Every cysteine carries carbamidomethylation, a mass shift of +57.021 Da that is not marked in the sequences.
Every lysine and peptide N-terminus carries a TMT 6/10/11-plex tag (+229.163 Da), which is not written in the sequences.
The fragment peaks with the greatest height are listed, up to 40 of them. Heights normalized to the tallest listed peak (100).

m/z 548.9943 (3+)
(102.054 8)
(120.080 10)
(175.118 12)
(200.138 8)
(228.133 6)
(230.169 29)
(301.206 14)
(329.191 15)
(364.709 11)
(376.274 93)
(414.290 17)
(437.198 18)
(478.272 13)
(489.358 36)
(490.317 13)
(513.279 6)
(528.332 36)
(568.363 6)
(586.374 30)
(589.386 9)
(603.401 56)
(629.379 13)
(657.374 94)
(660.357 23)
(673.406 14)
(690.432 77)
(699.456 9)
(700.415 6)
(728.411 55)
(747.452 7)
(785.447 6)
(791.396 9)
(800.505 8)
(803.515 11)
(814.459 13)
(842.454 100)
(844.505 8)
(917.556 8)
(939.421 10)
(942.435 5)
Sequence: ALNEANLSNLK 99%
Modifications: only the fixed ones | Molecular formula: C66[13C]8H127N17[15N]2O22 | Theoretical neutral mass: 1643.9612 Da | Mass error: -0.1 ppm | Matched intensity: 78% | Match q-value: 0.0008 | Specificity: one end was not made by the enzyme | Stretches of unproven order: none
Interpreted peaks:
102.054 → E immonium
200.138 → internal-LN-CO
228.133 → internal-LN
230.169 → cleaved tag
301.206 → b1
376.274 → y1
414.290 → b2
489.358 → y2
528.332 → b3
586.374 → y3-NH3
603.401 → y3
629.379 → a4
657.374 → b4
673.406 → y4-NH3
690.432 → y4
700.415 → a5
728.411 → b5
803.515 → y5
814.459 → a6
842.454 → b6
917.556 → y6

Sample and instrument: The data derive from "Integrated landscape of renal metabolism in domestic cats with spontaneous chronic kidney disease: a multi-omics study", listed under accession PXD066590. Derived from Felis catus. The proteins underwent trypsin digestion. The experiment used Orbitrap Fusion Lumos as its mass spectrometer.